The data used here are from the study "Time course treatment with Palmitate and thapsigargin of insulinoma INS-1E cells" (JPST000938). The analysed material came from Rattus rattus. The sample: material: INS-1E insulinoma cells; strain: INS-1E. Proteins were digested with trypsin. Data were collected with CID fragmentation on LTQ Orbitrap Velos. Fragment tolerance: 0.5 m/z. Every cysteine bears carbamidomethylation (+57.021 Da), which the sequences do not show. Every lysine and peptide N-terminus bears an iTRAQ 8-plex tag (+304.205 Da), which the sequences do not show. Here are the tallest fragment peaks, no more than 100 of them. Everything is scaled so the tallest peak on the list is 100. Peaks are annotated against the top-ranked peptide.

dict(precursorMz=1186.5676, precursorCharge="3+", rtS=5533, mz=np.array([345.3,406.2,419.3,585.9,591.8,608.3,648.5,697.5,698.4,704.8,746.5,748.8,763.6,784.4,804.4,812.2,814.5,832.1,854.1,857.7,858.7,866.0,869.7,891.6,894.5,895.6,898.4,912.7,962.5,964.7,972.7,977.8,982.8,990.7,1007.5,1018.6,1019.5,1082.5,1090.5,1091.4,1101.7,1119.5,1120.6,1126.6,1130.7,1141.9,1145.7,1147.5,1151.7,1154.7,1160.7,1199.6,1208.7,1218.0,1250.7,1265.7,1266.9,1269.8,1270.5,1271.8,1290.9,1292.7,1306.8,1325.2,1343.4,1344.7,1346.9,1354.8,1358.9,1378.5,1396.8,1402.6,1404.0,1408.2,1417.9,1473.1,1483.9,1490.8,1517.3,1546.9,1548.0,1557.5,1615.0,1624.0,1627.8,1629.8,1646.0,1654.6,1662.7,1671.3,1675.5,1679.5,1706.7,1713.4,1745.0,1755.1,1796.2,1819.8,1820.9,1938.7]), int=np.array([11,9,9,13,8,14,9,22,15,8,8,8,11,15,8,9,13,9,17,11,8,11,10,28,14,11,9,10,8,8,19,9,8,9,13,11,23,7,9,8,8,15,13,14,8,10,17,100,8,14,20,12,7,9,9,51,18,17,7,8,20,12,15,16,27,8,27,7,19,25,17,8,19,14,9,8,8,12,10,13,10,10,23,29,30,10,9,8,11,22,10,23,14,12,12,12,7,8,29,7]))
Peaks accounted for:
| m/z | ion |
|---|---|
| 804.4 | y6 |
| 1019.5 | y8 +QS |
| 1265.7 | y10 +FV |
| 857.7 | b4 |
| 1199.6 | b8 |
| 1346.9 | b9 +F |
| 1417.9 | b10 +A |
| 1546.9 | b11 +E |
| 1147.5 | b18²⁺ |
| 1627.8 | b26²⁺ |
| 1101.7 | y9-NH3 |
| 858.7 | b4+i |
| 1266.9 | y10+i |
| 1548.0 | b11+i |
Sequence: LYYIGGEVFAECLSDSAIFVQSP(+15.99)NCNQR - 35%; or none of these - 65%
Neutral mass: 3556.681 Da